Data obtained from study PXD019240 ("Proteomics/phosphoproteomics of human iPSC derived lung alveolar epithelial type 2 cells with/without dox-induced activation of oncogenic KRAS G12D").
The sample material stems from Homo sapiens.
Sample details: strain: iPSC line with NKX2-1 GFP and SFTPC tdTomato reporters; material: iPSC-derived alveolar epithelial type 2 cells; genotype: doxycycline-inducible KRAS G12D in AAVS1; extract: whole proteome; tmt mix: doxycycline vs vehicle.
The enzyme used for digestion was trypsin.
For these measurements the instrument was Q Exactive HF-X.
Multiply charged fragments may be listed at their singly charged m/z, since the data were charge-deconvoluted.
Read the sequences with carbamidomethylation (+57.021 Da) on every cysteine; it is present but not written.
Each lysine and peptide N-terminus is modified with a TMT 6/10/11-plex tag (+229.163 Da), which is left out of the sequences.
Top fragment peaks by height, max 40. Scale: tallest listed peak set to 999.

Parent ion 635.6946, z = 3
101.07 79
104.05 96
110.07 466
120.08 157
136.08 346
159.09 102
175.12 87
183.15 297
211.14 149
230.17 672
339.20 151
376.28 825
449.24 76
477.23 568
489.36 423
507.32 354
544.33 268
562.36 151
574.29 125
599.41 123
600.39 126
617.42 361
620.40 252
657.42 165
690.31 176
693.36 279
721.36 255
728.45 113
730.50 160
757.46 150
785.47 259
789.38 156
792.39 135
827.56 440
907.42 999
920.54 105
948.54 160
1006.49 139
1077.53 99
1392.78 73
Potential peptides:
* SCPFADVAPLQLK with an M+1 precursor, probability 90%
PTMs: only the fixed ones
Theoretical neutral mass: 1903.0643 Da
Intensity explained: 66%
Bonds covered: 11 of 12
Fragment annotation: 101.07 imm. Q, 120.08 imm. F, 183.15 int PL-CO, 211.14 int PL, 230.17 cleaved tag, 339.20 int PLQ, 376.28 y1, 449.24 a2, 477.23 b2, 489.36 y2, 574.29 b3, 599.41 y3-H2O, 600.39 y3-NH3, 617.42 y3, 693.36 a4, 721.36 b4, 730.50 y4, 792.39 b5, 827.56 y5, 907.42 b6, 1006.49 b7, 1077.53 b8